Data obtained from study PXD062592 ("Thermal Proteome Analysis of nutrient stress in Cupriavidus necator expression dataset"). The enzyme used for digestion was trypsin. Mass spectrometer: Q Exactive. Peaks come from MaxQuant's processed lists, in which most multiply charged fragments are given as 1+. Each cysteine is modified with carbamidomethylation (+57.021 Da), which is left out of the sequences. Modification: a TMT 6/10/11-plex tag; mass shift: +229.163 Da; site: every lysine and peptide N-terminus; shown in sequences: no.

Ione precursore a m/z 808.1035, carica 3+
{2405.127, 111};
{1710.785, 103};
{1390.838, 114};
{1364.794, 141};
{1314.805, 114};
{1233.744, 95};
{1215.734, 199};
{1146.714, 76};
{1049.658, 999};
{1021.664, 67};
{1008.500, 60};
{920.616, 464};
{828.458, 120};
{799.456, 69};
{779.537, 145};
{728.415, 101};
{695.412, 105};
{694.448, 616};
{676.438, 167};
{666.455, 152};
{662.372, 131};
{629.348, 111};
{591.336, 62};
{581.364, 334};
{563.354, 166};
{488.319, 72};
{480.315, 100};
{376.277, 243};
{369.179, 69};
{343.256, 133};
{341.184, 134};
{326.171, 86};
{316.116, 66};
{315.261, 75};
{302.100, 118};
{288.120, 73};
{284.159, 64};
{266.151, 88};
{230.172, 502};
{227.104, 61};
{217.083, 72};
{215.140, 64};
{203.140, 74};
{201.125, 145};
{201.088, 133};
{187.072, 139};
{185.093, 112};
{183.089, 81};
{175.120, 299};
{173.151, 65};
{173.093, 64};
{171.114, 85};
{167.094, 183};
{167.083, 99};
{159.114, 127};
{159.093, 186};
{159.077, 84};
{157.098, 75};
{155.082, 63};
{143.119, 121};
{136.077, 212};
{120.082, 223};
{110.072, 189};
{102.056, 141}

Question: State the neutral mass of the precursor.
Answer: (m/z − 1.00728) × 3 = 2421.289 Da.

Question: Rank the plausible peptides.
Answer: {"IHTLIIEPSVGLTDAEADDIA": "99%"}

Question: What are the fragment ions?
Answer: y(2) = 203.140; b(1) = 343.256; b(2) = 480.315; b(3) = 581.364; b(4) = 694.448; b(6) = 920.616; b(7) = 1049.658; b(8) = 1146.714; b(9) = 1233.744; b(3)-H2O = 563.354; b(4)-H2O = 676.438; b(9)-H2O = 1215.734; b(10)-H2O = 1314.805; a(1) = 315.261; a(4) = 666.455; a(7) = 1021.664; int(GL-CO) = 143.119; int(VG) = 157.098; int(DA-CO) = 159.077; int(PS-H2O) = 167.083; int(GL) = 171.114; int(AE-CO) = 173.093; int(PS) = 185.093; int(DA) = 187.072; int(AE) = 201.088; int(TL) = 215.140; int(TD) = 217.083; int(EP) = 227.104; int(PSV-H2O) = 266.151; int(PSV) = 284.159; int(TDA) = 288.120; int(ADD) = 302.100; int(DAE) = 316.116; int(PSVG) = 341.184; Imm-E = 102.056; Imm-H = 110.072; cleaved tag = 230.172

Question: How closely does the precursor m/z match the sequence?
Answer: A theoretical m/z of 808.1020 puts the error at +1.9 ppm.